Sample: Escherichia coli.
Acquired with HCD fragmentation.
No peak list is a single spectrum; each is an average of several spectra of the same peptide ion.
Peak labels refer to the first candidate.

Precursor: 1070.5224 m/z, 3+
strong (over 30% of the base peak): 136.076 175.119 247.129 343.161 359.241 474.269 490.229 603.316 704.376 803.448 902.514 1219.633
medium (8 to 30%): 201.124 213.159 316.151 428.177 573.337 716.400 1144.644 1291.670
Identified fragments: 175.12 (y1), 359.24 (y3), 474.27 (y4), 573.34 (y5), 704.38 (y6), 803.45 (y7), 902.51 (y8), 1144.64 (y10), 1291.67 (y11), 343.16 (b4), 490.23 (b5), 603.32 (b6), 716.40 (b7), 213.16 (internal LV), 428.18 (internal PTND)
Proposed peptide: GGDIFIIQSTC[Carbamidomethyl]APTNDN[Deamidated]LM[Oxidation]ELVVMVDALR
Est. probability: 0.45
Not ruled out: GGDIFIIQSTC[Carbamidomethyl]APTN[Deamidated]DNLM[Oxidation]ELVVMVDALR, 0.45
Protein: Ribose-phosphate pyrophosphokinase (prs, P0A717)
Residues: 50-78